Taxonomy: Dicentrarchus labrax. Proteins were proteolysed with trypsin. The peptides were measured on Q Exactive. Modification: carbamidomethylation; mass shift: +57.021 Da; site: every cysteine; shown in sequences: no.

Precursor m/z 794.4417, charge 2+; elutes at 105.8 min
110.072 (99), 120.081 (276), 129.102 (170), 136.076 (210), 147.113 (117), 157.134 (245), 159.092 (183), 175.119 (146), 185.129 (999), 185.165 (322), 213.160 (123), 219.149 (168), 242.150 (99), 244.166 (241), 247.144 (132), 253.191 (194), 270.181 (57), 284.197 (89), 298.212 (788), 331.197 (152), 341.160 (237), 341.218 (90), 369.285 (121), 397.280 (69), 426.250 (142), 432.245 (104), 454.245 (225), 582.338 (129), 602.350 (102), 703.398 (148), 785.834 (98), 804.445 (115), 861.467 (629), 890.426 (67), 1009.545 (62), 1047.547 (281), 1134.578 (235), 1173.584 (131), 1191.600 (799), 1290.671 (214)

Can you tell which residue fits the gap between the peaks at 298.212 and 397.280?
The spacing of 99.068 matches valine (V), whose residue mass is 99.068.

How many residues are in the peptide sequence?
16 residues in total.

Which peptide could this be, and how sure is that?
LALVGSWGTTGLTSPK, near certain, 99%

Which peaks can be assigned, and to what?
147.113 y1; 244.166 y2; 331.197 y3; 432.245 y4; 602.350 y6; 703.398 y7; 804.445 y8; 861.467 y9; 1047.547 y10; 1134.578 y11; 1191.600 y12; 1290.671 y13; 185.129 b2; 298.212 b3; 397.280 b4; 129.102 y1-H2O; 1173.584 y12-H2O; 157.134 a2; 369.285 a4; 185.165 LV-CO internal; 213.160 LV internal; 270.181 LVG internal; 284.197 ALV internal; 341.218 ALVG internal; 159.092 immonium W